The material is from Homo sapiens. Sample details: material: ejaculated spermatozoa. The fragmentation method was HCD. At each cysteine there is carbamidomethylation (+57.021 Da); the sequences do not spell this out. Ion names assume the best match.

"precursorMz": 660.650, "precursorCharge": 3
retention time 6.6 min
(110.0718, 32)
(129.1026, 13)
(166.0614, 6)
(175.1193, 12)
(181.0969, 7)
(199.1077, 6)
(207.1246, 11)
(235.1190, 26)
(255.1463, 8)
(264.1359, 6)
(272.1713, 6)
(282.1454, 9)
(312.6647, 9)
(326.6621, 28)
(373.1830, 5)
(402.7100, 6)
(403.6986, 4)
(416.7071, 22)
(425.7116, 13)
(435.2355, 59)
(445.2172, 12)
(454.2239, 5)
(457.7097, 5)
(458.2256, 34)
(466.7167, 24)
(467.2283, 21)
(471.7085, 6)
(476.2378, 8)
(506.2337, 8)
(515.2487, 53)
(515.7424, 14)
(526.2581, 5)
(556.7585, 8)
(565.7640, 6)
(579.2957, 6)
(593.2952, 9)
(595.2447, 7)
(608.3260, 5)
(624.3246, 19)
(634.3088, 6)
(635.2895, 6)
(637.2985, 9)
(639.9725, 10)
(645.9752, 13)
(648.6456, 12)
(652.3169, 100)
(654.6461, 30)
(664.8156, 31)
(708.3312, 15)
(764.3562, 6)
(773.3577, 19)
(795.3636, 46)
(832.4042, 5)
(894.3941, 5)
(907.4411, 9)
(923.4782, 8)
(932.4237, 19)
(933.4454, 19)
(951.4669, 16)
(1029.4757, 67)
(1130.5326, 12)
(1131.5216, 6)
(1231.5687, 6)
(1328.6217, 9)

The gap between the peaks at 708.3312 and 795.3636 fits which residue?
The step is 87.0324; serine (S) has residue mass 87.0320 and matches it.

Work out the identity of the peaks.
y1 = 175.1193 | y2 = 272.1713 | y3 = 435.2355 | y5 = 637.2985 | y6 = 708.3312 | y7 = 795.3636 | y8 = 932.4237 | y8++ = 466.7167 | y9 = 1029.4757 | y10 = 1130.5326 | y10++ = 565.7640 | y11 = 1231.5687 | y12 = 1328.6217 | y12++ = 664.8156 | b3 = 373.1830 | b6 = 652.3169 | b6++ = 326.6621 | b8++ = 425.7116 | b9 = 951.4669 | b9++ = 476.2378 | b11++ = 593.2952 | b15++ = 773.3577 | y2-NH3 = 255.1463 | y8-H2O++ = 457.7097 | y9-H2O++ = 506.2337 | y10-H2O++ = 556.7585 | b6-H2O = 634.3088 | b6-NH3 = 635.2895 | b8-H2O = 832.4042 | b8-H2O++ = 416.7071 | b9-H2O = 933.4454 | b9-H2O++ = 467.2283 | b15-H2O++ = 764.3562 | a6 = 624.3246 | precursor-H2O+++ = 654.6461 | internal PT-H2O = 181.0969 | internal PT = 199.1077 | internal HP-CO = 207.1246 | internal HP = 235.1190 | internal PHSASD = 595.2447 | imm H = 110.0718

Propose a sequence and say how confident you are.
{"RSEAAHPTTPHSASDYPR": "almost certain, 99%"}

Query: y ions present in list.
y1, y2, y3, y5, y6, y7, y8, y9, y10, y11 and y12.

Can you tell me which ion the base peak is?
At m/z 652.3169 the ion is b6, which denotes the first 6 residues (RSEAAH), charge 1+.